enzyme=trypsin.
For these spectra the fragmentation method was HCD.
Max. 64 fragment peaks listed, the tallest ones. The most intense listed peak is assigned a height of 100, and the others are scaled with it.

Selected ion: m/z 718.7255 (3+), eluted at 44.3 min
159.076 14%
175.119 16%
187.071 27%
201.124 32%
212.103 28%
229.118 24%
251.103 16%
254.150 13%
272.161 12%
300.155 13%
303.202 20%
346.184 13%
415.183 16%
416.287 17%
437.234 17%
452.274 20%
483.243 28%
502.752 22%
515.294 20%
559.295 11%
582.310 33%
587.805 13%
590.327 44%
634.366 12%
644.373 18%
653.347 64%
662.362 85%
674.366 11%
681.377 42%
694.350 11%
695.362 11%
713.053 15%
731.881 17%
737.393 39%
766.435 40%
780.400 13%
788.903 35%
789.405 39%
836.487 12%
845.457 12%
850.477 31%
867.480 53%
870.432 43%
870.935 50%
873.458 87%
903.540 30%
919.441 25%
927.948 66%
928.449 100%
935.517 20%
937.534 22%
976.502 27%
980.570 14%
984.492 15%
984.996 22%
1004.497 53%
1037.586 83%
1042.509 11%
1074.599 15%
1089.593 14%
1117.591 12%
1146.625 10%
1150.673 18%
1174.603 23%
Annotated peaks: y1 175.12 | y3 346.18 | y4 483.24 | y5 582.31 | y6 653.35 | y7 766.44 | y8 867.48 | y9 980.57 | y10 1037.59 | y11 1150.67 | b4 515.29 | b5 662.36 | b7 873.46 | b7++ 437.23 | b8 1004.50 | b8++ 502.75 | b9 1117.59 | b9++ 559.30 | b10 1174.60 | b10++ 587.81 | a5 634.37 | a8 976.50 | a9 1089.59 | precursor-NH3+++ 713.05 | internal PN 212.10 | internal GLT-H2O 254.15 | internal GLT 272.16
Rank 1: (+57.02)-RSTIFPNMIGLTIAVHNGR
Estimated probability: 0.50